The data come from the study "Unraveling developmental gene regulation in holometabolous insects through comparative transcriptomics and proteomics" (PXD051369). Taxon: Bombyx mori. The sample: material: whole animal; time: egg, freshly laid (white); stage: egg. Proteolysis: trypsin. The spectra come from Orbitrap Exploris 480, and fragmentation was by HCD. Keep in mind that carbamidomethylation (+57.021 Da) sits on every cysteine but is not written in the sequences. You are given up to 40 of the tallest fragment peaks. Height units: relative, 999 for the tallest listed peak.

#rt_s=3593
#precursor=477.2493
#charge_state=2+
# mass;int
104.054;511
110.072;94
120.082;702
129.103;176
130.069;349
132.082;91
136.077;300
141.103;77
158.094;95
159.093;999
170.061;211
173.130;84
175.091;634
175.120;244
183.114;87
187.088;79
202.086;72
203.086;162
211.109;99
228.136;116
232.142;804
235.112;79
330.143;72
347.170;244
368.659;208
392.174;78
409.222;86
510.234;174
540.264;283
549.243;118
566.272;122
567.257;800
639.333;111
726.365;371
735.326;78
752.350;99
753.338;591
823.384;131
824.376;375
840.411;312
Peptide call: INSVMFSR
Chance of being right: 99%
Modified residues: none; Formula: C41H68N12O12S; Error: +4.2 ppm; Explained intensity: 30%; Bonds covered: 6 of 7; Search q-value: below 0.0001; Organism: Bombyx mori; Measured neutral mass: 952.484 Da
Identified fragments: y1 +R = 175.120, y3 +FS = 409.222, y4 +M = 540.264, y5 +V = 639.333, y6 +S = 726.365, y7 +N = 840.411, b2 +IN = 228.136, y1-NH3 = 158.094, y7-NH3 = 823.384, b2-NH3 = 211.109, M immonium = 104.054, F immonium = 120.082